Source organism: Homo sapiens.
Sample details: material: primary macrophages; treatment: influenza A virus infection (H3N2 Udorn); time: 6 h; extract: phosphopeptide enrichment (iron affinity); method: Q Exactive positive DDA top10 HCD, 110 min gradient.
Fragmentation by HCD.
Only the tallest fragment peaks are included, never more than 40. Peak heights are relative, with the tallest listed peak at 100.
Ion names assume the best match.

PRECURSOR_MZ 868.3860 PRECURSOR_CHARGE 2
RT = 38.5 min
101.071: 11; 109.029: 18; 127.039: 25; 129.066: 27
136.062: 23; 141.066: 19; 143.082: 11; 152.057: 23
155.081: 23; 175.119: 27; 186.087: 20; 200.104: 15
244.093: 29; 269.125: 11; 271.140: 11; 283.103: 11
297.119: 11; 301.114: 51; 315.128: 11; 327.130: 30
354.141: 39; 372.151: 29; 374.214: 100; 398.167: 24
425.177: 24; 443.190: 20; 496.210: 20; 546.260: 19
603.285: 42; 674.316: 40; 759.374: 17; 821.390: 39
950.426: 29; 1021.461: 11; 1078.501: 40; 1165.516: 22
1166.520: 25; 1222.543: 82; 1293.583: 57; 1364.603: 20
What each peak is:
y1: 175.119
y4: 374.214
y6: 546.260
y7: 603.285
y8: 674.316
y9: 821.390
y10: 950.426
y11: 1021.461
y12: 1078.501
y13: 1165.516
y14: 1222.543
y15: 1293.583
b2: 129.066
b3: 186.087
b4: 301.114
b5: 372.151
b6: 443.190
b4-H2O: 283.103
b5-H2O: 354.141
b6-H2O: 425.177
b7-H2O: 496.210
a2: 101.071
internal-AA: 143.082
internal-AAG: 200.104
internal-AGD: 244.093
internal-AAAG: 271.140
internal-AGDA: 315.128
y13+i: 1166.520
Interpretation: GAGDAAAGSGAEFAGGDGAAR, 99%
Mods: none; Elemental formula: C69H106N24O29; Monoisotopic mass: 1734.7558 Da; Bonds covered: 16 of 20; Protein match: Long-chain fatty acid transport protein 3 (SLC27A3, Q5K4L6); Location: 136-156; Protein's organism: Homo sapiens; Observed mass: 1734.757 Da; Residues whose order the peaks leave open: G1-A2, G16-D17, G18-A20